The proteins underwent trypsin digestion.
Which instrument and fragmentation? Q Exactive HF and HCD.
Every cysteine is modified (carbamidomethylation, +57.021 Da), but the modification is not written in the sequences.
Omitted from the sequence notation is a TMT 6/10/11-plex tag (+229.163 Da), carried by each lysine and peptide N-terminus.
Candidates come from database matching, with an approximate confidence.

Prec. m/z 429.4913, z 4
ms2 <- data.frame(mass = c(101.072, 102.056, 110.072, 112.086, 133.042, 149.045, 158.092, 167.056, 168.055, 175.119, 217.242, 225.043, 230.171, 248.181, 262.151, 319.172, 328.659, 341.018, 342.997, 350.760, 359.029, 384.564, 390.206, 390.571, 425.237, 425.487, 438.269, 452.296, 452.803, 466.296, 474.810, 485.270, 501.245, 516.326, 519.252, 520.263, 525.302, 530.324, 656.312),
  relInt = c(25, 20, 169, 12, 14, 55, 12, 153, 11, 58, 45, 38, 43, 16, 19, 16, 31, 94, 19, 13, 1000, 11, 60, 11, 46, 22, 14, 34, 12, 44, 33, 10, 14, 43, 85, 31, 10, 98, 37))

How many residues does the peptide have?
Its length is 10 residues.

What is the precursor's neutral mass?
1713.936 Da, where the mass equals 4 times (m/z − 1.00728).

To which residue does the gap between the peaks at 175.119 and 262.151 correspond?
The match is serine (S): gap 87.032, residue mass 87.032.

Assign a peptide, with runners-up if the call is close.
KICAQHEQSR
Conf.: almost certain, 99%

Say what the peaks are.
110.072 = immonium H; 530.324 = b5 2+; 519.252 = y4; 390.206 = y3; 175.119 = y1; 425.237 = prec-NH3 4+; 466.296 = b4 2+; 230.171 = tag ion; 656.312 = y5; 328.659 = y5 2+; 101.072 = immonium Q; 425.487 = prec-NH3 4+ iso1; 102.056 = immonium E; 262.151 = y2; 501.245 = y4-H2O; 133.042 = immonium C(cam); 350.760 = b2 2+; 158.092 = y1-NH3; 112.086 = immonium R-NH3; 485.270 = b8 3+

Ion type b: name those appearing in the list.
b2, b4, b5 and b8.